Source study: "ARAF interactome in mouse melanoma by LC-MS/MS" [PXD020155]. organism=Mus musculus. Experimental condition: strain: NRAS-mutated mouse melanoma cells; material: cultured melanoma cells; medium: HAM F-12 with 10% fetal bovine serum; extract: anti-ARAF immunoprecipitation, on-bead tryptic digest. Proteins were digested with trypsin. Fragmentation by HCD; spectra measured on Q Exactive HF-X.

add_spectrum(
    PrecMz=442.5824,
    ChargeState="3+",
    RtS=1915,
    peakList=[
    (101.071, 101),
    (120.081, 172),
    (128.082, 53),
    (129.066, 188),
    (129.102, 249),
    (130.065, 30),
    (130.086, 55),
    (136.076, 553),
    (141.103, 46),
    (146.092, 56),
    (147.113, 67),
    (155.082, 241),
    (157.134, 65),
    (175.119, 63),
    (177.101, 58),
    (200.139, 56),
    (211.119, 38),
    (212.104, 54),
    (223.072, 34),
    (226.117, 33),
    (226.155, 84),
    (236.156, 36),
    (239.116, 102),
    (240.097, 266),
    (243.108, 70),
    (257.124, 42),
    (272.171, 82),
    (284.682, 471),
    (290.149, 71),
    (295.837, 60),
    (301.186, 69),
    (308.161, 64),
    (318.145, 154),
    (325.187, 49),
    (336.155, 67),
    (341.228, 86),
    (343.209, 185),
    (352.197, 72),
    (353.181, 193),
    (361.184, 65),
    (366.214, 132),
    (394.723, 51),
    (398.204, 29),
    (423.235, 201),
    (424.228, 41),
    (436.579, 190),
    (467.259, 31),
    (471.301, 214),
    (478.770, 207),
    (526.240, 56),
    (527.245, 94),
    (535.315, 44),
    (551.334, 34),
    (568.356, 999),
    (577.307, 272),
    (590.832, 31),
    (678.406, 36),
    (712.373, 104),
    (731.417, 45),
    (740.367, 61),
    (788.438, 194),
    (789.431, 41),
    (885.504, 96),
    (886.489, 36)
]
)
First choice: QQLAPGYPKAPR (99%)
Monoisotopic mass: 1324.7252 Da
Precursor mass error: +0.2 ppm
Matched intensity: 70%
Organism: Mus musculus
Order taken from the database: A4-P5
Fragment assignments:
a1: 101.071
Y immonium: 136.076
PG internal: 155.082
y1: 175.119
KA internal: 200.139
APG internal: 226.117
PK internal: 226.155
y4++: 236.156
b2-H2O: 239.116
b2-NH3: 240.097
b2: 257.124
y2: 272.171
y5++: 284.682
PGY internal: 318.145
y3: 343.209
b3-H2O: 352.197
b3-NH3: 353.181
y6++: 366.214
y7++: 394.723
b4-H2O: 423.235
prec-H2O+++: 436.579
y4: 471.301
y9++: 478.770
y10++: 535.315
y5-NH3: 551.334
y5: 568.356
b6-H2O: 577.307
y11-NH3++: 590.832
y6: 731.417
b7-H2O: 740.367
y7: 788.438